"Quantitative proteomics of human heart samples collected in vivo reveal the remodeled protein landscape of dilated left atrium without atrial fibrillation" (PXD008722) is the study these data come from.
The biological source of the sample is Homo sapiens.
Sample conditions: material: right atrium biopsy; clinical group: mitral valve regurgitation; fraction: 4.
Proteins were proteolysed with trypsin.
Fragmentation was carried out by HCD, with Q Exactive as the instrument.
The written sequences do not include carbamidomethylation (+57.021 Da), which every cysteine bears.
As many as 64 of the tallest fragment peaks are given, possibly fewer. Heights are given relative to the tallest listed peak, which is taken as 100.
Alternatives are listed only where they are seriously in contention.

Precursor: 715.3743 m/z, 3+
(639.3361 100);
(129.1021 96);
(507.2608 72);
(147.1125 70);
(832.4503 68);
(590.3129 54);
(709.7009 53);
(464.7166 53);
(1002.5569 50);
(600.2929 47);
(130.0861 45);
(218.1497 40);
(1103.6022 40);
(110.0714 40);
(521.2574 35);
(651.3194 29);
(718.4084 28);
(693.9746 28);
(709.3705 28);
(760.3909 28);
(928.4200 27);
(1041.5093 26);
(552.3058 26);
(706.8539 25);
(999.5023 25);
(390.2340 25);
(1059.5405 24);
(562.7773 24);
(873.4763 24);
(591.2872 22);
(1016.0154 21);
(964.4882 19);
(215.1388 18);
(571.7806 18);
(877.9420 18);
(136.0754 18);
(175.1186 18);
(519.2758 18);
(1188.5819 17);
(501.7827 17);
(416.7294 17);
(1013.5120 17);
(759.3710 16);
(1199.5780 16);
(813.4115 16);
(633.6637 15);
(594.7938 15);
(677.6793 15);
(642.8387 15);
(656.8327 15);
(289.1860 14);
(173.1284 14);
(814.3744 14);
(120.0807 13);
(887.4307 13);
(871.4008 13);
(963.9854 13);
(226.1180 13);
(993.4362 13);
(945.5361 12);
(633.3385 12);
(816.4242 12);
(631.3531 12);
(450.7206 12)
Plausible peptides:
1. LN[Deamidated]ERHYGGLTGLNKAETAAK (90%)
PTMs: deamidation on N2
Calculated mass: 2143.1022 Da
Mass error: -0.5 ppm
Explained intensity: 75%
Cleavages seen: 16 of 19
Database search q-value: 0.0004
Precursor neutral mass: 2143.101 Da
Ions assigned: 147.1125 is y1; 218.1497 is y2; 289.1860 is y3; 390.2340 is y4; 519.2758 is y5; 590.3129 is y6; 718.4084 is y7; 832.4503 is y8; 416.7294 is y8++; 945.5361 is y9; 1002.5569 is y10; 501.7827 is y10++; 1103.6022 is y11; 552.3058 is y11++; 639.3361 is y18+++; 1016.0154 is y19++; 677.6793 is y19+++; 651.3194 is b5; 871.4008 is b7; 928.4200 is b8; 464.7166 is b8++; 1041.5093 is b9; 521.2574 is b9++; 571.7806 is b10++; 1199.5780 is b11; 600.2929 is b11++; 656.8327 is b12++; 877.9420 is b16++; 963.9854 is b18++; 999.5023 is b19++; 129.1021 is y1-H2O; 130.0861 is y1-NH3; 562.7773 is b10-H2O++; 591.2872 is b11-H2O++; 1013.5120 is a9; 709.3705 is precursor-H2O+++; 709.7009 is precursor-NH3+++; 215.1388 is int. LT; 110.0714 is immonium H; 136.0754 is immonium Y; 964.4882 is b18++ isotope